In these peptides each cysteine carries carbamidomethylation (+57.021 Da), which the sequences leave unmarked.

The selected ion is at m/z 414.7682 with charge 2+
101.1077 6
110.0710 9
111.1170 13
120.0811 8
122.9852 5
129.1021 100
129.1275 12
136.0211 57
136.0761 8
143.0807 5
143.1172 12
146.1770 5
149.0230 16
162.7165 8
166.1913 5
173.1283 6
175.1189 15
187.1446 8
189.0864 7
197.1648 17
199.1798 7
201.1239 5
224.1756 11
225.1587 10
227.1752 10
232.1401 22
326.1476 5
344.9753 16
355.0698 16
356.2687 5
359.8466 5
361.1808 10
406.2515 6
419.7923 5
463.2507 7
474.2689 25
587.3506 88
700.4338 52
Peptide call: KILLEGR
Match probability: 0.80
Runners-up: KLLIEGR - 0.20
The sequence fits with Ile and with Leu.
Annotated peaks for the first candidate:
a1	101.1077
y1	175.1189
b2-18	224.1756
b2-17	225.1587
y2	232.1401
y3	361.1808
precursor-17^2	406.2515
y4	474.2689
y5	587.3506
y6	700.4338

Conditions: Species sampled: Homo sapiens. The study examines PRMT5, a symmetric arginine dimethyltransferase, and its interacting nuclear and mitochondrial proteins in human cells, and evaluates arginine methylation of these partners. The enzyme used for digestion was trypsin. Measured on Orbitrap Exploris 240 (HCD).